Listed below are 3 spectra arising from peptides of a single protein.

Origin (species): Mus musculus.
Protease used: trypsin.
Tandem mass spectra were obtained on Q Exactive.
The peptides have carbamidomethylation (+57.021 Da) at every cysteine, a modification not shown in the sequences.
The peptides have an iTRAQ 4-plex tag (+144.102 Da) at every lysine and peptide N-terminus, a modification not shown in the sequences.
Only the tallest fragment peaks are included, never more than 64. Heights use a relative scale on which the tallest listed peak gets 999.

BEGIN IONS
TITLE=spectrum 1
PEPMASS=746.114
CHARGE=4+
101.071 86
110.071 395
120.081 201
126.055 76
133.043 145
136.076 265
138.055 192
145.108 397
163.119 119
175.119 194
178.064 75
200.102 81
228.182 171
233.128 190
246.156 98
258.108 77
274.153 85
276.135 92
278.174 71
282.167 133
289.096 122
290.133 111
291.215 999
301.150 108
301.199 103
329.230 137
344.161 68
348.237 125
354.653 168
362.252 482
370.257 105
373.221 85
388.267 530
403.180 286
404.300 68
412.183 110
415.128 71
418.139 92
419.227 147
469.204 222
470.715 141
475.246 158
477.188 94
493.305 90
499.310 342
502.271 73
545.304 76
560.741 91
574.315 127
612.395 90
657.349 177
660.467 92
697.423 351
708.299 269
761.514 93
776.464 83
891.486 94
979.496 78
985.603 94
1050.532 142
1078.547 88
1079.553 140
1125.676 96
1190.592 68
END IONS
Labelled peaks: 291.22 [y1]; 388.27 [y2]; 660.47 [y3]; 761.51 [y4]; 985.60 [y6]; 493.31 [y6(2+)]; 282.17 [b1]; 419.23 [b2]; 290.13 [b3(2+)]; 708.30 [b4]; 354.65 [b4(2+)]; 403.18 [b5(2+)]; 370.26 [y2-18]; 418.14 [internal CQE]; 101.07 [imm(Q)]; 110.07 [imm(H)]; 120.08 [imm(F)]; 133.04 [imm(C(cam))]; 136.08 [imm(Y)]; 145.11 [cleaved tag]
ID: HHCEPYTSFCQEIYSHTKPK (secure)

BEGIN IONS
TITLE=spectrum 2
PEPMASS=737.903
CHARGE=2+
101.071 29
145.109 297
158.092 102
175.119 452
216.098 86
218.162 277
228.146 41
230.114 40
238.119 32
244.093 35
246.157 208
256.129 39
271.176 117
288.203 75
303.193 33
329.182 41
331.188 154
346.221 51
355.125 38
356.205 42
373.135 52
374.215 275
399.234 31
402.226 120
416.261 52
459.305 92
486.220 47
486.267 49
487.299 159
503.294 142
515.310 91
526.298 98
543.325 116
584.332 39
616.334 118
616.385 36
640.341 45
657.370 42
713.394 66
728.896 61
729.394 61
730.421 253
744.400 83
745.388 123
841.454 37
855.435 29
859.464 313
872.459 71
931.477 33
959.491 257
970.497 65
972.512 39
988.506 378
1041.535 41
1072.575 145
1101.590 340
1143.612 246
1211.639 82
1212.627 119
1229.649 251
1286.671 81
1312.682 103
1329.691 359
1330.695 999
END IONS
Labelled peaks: 175.12 [y1]; 288.20 [y2]; 416.26 [y3]; 503.29 [y4]; 730.42 [y6]; 859.46 [y7]; 988.51 [y8]; 1101.59 [y9]; 1229.65 [y10]; 246.16 [b1]; 374.22 [b2]; 487.30 [b3]; 745.39 [b5]; 972.51 [b7]; 158.09 [y1-17]; 271.18 [y2-17]; 399.23 [y3-17]; 486.27 [y4-17]; 713.39 [y6-17]; 841.45 [y7-18]; 970.50 [y8-18]; 1211.64 [y10-18]; 1212.63 [y10-17]; 356.21 [b2-18]; 1041.54 [b8-18]; 218.16 [a1]; 346.22 [a2]; 459.31 [a3]; 728.90 [prec-18(2+)]; 729.39 [prec-17(2+)]; 216.10 [internal SQ]; 244.09 [internal EN]; 329.18 [internal ISQ]; 355.13 [internal EEN-18]; 373.14 [internal EEN]; 486.22 [internal LEEN]; 101.07 [imm(Q)]; 145.11 [cleaved tag]
ID: TQLEENISQLR (secure)

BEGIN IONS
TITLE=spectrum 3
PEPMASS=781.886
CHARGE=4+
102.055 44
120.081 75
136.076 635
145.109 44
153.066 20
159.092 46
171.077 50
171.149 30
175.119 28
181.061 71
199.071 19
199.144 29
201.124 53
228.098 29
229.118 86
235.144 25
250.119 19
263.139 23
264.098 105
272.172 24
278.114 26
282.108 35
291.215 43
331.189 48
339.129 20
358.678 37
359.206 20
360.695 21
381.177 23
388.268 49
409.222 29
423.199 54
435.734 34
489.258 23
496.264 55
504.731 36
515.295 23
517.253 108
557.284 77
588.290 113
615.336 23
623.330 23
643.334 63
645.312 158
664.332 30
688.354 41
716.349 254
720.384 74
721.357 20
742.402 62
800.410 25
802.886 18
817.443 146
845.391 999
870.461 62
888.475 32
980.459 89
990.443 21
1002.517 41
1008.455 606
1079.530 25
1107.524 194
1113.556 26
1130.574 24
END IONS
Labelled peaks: 175.12 [y1]; 272.17 [y2]; 623.33 [y5]; 720.38 [y6]; 360.70 [y6(2+)]; 817.44 [y7]; 409.22 [y7(2+)]; 888.48 [y8]; 1002.52 [y9]; 1130.57 [y10]; 359.21 [b2]; 496.26 [b3]; 643.33 [b4]; 742.40 [b5]; 870.46 [b6]; 435.73 [b6(2+)]; 1113.56 [b8]; 557.28 [b8(2+)]; 664.33 [b10(2+)]; 721.36 [b11(2+)]; 802.89 [b12(2+)]; 800.41 [y7-17]; 615.34 [a4]; 120.08 [imm(F)]; 136.08 [imm(Y)]; 159.09 [imm(W)]; 145.11 [cleaved tag]
ID: VDHFVQWGVDNYNYLQNAPPGFFPR (secure)

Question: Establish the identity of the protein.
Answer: MICOS complex subunit Mic26 (Apoo, Q9DCZ4).

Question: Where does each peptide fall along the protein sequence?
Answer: TQLEENISQLR (58-68), HHCEPYTSFCQEIYSHTKPK (69-88), VDHFVQWGVDNYNYLQNAPPGFFPR (89-113).

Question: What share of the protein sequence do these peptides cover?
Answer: Residues covered: 56; residues in the protein: 198; coverage: 28%.